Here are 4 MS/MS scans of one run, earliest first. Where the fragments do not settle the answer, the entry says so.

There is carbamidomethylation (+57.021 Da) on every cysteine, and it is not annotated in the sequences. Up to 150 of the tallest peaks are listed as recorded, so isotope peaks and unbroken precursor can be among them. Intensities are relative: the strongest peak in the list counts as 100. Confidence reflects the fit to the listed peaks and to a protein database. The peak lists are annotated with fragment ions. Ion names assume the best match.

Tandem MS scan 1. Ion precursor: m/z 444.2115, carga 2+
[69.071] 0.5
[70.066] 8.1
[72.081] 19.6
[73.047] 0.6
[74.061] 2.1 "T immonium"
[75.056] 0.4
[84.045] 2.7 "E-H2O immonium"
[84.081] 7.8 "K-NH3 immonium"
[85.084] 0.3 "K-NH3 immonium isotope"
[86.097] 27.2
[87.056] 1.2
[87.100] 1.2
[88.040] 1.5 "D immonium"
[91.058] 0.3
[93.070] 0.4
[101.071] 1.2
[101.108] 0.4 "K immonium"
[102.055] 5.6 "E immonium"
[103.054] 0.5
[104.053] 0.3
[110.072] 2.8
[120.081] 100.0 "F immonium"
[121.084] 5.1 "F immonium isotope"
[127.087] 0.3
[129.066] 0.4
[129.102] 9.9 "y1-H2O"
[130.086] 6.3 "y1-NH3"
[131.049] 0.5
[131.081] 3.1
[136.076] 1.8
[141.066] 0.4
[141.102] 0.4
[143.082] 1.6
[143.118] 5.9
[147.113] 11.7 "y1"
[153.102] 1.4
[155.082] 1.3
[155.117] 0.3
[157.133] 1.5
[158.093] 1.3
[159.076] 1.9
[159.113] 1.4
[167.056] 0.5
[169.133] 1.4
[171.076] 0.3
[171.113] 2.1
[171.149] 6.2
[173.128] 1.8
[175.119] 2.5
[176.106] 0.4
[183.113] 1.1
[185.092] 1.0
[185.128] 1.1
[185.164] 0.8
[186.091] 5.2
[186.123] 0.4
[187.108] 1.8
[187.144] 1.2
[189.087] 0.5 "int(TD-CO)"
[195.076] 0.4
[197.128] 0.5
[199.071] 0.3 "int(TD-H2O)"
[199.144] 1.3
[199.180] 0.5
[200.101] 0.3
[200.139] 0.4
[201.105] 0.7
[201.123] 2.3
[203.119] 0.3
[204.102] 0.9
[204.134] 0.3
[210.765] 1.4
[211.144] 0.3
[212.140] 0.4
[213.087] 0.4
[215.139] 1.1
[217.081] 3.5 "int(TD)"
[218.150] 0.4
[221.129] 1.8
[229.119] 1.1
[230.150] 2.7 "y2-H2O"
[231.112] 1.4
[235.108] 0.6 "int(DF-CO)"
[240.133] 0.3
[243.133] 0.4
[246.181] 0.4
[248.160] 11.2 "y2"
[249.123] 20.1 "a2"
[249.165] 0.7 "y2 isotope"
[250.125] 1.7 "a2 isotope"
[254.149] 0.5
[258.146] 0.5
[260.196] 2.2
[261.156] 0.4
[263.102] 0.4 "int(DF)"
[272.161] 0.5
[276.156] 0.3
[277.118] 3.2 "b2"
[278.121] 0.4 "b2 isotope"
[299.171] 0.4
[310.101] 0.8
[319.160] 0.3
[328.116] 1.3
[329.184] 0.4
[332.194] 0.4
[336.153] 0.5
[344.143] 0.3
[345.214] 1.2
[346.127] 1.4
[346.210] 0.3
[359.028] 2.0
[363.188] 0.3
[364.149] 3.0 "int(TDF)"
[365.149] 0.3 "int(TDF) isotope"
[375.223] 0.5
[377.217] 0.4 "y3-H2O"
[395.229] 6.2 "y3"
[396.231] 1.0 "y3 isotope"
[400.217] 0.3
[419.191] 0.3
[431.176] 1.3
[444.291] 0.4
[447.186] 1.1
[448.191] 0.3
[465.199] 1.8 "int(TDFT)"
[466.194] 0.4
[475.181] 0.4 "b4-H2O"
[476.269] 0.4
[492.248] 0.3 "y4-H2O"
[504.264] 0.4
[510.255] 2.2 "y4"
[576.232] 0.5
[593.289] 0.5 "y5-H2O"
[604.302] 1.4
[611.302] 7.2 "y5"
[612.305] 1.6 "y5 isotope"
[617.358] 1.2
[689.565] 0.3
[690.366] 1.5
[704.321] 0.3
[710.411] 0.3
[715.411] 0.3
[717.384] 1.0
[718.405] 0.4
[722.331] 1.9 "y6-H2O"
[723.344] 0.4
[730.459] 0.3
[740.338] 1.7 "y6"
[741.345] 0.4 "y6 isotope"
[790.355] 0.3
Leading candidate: FETDFTK
Confidence: highly likely, 95%
Also possible: none in contention
Modified residues: none; Mass error: +1.3 ppm; Bond coverage: 6 of 6

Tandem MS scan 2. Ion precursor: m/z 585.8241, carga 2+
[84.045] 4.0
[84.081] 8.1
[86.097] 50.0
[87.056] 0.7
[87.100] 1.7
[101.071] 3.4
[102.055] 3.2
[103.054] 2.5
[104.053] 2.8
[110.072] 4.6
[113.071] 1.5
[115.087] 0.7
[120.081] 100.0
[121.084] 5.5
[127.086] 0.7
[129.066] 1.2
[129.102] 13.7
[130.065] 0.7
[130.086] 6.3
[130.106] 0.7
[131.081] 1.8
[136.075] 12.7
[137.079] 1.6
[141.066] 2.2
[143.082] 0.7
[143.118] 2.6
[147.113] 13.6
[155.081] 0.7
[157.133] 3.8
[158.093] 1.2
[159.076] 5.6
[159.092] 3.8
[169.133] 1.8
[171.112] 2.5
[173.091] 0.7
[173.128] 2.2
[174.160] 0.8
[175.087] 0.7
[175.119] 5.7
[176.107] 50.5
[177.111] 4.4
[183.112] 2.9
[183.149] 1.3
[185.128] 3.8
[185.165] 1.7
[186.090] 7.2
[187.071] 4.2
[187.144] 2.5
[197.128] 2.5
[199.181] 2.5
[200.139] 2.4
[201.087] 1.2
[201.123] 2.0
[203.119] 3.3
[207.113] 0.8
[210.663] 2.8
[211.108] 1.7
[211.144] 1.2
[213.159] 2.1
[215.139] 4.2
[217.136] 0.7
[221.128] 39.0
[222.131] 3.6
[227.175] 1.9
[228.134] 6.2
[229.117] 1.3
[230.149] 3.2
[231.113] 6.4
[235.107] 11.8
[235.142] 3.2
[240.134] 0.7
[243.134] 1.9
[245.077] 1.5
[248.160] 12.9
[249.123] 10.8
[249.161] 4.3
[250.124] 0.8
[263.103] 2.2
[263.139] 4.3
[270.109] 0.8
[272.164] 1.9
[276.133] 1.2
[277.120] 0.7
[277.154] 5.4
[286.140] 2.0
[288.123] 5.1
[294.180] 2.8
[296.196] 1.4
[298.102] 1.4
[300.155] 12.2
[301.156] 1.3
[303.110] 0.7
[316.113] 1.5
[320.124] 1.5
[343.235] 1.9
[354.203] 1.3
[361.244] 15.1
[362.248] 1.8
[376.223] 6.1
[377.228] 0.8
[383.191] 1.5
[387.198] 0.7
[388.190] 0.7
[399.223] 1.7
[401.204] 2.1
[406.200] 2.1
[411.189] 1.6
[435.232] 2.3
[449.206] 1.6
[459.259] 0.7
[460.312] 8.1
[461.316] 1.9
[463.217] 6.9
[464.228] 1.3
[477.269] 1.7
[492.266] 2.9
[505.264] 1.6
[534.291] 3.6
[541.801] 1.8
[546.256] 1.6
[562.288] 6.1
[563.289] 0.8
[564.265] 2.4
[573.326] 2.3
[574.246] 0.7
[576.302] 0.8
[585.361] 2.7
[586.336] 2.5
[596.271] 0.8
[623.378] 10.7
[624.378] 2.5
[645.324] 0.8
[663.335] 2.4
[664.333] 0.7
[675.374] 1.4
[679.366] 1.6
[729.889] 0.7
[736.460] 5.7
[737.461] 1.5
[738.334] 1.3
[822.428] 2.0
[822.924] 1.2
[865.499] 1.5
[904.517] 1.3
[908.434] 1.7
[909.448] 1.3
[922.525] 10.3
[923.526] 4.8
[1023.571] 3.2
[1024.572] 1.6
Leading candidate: none found

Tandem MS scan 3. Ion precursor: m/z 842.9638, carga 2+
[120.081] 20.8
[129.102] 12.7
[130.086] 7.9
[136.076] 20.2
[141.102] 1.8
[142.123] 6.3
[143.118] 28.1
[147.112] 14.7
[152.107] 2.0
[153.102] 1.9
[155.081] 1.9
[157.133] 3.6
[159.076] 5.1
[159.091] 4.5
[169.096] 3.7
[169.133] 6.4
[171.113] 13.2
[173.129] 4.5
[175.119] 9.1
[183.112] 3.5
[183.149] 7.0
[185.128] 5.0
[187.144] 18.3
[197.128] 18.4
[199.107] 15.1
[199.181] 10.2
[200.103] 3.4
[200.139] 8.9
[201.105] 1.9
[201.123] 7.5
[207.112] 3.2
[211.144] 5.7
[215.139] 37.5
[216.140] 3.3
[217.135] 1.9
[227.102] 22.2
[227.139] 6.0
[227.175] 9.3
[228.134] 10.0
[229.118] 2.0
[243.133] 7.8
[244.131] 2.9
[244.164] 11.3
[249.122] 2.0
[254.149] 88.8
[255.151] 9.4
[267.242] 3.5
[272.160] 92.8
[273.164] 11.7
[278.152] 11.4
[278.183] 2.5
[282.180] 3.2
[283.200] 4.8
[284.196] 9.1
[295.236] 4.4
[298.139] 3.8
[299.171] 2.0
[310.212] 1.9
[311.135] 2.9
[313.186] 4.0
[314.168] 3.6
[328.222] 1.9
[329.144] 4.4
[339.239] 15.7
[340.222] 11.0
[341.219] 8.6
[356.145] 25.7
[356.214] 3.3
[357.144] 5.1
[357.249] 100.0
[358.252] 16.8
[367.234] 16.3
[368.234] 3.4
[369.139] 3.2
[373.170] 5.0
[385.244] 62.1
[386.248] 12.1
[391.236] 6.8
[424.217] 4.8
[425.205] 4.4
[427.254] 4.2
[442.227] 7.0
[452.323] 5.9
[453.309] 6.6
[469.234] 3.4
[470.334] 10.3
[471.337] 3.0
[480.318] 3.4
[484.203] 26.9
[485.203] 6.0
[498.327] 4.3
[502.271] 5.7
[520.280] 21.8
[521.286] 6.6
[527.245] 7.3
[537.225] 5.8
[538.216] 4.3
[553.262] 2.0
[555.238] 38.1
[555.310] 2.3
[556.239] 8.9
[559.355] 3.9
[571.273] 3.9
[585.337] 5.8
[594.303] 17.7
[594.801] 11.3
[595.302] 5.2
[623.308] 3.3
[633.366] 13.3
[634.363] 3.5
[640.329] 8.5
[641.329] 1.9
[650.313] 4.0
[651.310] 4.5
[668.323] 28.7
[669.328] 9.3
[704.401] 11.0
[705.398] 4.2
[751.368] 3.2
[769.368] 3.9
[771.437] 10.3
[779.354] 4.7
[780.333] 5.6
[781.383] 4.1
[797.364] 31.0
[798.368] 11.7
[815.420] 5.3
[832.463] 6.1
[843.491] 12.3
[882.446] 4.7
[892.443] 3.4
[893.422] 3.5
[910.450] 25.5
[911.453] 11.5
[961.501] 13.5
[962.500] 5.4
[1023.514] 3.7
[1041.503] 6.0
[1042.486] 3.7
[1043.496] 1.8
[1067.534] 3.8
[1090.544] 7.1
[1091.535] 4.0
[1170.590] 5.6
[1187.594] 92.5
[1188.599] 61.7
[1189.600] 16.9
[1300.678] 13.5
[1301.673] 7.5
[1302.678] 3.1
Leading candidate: no peptide assigned

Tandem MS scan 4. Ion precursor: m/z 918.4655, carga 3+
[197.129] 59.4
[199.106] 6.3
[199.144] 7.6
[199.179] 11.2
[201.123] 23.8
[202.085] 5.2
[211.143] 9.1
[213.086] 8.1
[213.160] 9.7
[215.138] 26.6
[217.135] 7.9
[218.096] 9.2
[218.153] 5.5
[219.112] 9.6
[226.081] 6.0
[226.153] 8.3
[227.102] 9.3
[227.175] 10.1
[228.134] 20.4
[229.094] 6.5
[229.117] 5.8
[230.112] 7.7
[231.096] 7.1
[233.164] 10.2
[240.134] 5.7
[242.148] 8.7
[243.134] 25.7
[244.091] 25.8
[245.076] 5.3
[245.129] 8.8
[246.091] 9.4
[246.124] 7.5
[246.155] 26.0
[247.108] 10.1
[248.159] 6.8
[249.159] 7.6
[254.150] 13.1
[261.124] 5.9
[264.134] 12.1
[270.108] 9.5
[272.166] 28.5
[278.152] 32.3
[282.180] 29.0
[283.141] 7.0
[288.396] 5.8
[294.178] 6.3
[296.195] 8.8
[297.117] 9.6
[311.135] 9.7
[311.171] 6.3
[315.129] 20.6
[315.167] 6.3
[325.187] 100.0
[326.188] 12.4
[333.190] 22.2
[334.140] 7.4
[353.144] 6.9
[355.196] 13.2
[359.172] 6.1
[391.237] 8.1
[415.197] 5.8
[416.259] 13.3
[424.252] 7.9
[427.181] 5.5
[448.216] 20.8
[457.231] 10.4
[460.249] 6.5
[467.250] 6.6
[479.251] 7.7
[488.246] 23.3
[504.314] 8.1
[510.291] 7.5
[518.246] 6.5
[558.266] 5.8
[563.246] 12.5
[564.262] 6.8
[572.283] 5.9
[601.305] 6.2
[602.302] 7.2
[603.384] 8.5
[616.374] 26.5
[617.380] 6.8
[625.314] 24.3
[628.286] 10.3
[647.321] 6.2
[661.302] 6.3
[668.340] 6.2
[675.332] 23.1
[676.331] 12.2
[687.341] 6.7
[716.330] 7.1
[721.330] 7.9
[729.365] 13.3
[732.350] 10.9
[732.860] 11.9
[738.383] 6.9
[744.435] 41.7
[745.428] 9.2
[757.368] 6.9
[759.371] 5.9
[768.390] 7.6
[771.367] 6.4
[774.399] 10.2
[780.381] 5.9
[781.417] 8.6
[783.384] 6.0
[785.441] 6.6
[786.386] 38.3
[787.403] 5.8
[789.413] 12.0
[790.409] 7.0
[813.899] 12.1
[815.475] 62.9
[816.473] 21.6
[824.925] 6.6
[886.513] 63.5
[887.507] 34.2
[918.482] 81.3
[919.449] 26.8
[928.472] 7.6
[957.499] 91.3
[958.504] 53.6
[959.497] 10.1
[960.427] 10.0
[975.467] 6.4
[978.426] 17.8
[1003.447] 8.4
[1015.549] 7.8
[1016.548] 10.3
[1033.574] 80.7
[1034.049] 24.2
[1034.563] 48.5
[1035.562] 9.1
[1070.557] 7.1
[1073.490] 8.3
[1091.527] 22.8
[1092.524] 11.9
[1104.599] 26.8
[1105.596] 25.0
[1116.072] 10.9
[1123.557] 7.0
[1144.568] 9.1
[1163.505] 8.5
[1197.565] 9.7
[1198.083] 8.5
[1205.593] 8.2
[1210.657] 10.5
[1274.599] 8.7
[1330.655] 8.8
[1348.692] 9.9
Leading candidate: no peptide assigned

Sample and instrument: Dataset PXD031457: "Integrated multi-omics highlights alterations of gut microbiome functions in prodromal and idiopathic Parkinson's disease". Recorded for this sample: organism: human gut metagenome; material: feces. Proteins were cut into peptides with trypsin. MS/MS acquired on Q Exactive HF.